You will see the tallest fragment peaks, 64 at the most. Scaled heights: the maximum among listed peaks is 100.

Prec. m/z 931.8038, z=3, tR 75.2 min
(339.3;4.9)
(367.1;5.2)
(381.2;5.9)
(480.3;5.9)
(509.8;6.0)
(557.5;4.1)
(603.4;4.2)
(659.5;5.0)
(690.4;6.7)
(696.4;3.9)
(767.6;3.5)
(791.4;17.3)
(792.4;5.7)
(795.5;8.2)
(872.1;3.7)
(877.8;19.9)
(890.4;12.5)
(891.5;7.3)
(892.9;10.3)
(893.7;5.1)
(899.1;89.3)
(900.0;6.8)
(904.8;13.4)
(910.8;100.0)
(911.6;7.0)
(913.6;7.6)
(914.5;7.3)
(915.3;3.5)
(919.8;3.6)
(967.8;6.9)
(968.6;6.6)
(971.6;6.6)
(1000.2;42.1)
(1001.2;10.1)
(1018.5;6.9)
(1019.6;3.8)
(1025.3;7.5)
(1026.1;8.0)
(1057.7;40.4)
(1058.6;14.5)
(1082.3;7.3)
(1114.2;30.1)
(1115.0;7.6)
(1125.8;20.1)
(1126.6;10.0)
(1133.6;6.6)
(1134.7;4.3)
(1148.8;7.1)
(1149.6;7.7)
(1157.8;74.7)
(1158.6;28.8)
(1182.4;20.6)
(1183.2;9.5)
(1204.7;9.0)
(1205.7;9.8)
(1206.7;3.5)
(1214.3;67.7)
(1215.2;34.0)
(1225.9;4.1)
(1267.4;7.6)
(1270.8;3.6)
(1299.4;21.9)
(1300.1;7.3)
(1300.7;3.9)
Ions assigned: 899.1 [y26+++]; 1157.8 [y22++]; 1214.3 [y23++]; 1000.2 [y19++]; 1057.7 [y20++]; 1114.2 [y21++]; 1299.4 [y25++]; 791.4 [y8+]; 890.4 [y9+]; 1204.7 [y12+]; 795.5 [b8+ or b15++]; 891.5 [y9+ isotope]; 1018.5 [y10+]; 690.4 [y7+]; 1133.6 [y11+]; 971.6 [y18++]; 480.3 [b5+]; 792.4 [y8+ isotope]; 659.5 [y13++]; 1134.7 [y11+ isotope]; 603.4 [y6+]; 1019.6 [y10+ isotope]; 1270.8 [y24++]
Suggested sequence: VPGILSLDGNM[+15.9949]FSELADKVTSGSNPTK (high)
Chemical formula: C120H197N31O43S
Bonds covered: 17 of 26
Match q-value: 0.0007
Precursor neutral mass: 2792.390 Da
Residues whose order the peaks leave open: N10-E14, G22-K27

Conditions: The proteins underwent trypsin digestion. The instrument was LTQ Orbitrap Velos, and the fragmentation method was CID. Fragment m/z values are accurate only to about 0.5.